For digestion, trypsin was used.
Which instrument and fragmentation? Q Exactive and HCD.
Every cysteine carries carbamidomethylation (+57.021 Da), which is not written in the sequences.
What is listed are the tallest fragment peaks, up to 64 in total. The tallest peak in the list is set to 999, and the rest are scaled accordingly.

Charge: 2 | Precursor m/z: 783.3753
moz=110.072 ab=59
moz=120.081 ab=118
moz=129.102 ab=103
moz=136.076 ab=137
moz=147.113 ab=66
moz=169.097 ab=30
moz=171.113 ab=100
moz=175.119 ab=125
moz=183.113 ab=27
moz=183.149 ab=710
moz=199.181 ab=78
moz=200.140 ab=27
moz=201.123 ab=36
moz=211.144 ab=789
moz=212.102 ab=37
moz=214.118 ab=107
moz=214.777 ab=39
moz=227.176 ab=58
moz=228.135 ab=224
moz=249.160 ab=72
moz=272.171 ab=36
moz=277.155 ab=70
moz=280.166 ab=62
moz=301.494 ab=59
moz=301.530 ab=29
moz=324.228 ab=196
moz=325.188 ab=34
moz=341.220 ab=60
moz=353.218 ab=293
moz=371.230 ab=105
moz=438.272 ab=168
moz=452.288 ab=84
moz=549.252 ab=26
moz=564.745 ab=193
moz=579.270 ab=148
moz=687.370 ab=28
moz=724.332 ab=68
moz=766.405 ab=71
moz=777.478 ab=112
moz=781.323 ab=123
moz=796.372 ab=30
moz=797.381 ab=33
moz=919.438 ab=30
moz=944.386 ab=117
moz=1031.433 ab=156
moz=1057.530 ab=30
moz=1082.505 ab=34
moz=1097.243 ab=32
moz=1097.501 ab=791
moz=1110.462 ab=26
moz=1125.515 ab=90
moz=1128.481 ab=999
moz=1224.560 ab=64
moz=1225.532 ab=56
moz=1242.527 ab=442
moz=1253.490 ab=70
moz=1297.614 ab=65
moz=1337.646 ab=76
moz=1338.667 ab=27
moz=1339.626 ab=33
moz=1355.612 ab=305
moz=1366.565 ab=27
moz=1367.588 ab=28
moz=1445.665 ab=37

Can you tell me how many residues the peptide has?
It has 13 residues.

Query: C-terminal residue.
Arginine, written R.

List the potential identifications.
* PIINPSYSDFCPR (confidence 99%)

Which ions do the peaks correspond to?
y9 (1128.48); b2 (211.14); a2 (183.15); y10 (1242.53); y11 (1355.61); internal IN (228.14); b3 (324.23); y9^2 (564.75); b4 (438.27); y8 (1031.43); y4 (579.27); Y immonium (136.08); y1 (175.12); y6 (781.32); F immonium (120.08); y7 (944.39); internal II-CO (199.18); internal IIN (341.22); internal II (227.18); internal NP (212.10); y2 (272.17); internal INP (325.19); internal IN-CO (200.14); y9-H2O (1110.46)

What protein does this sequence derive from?
Senataxin (SETX, A0A8V1AFJ7, Gallus gallus), residues 2015 to 2027.

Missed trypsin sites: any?
None.

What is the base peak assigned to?
The peak at m/z 1128.481 is assigned to y9, which represents the last 9 residues (PSYSDFCPR), charge 1+.

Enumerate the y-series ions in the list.
y1, y2, y4, y6, y7, y8, y9, y10 and y11.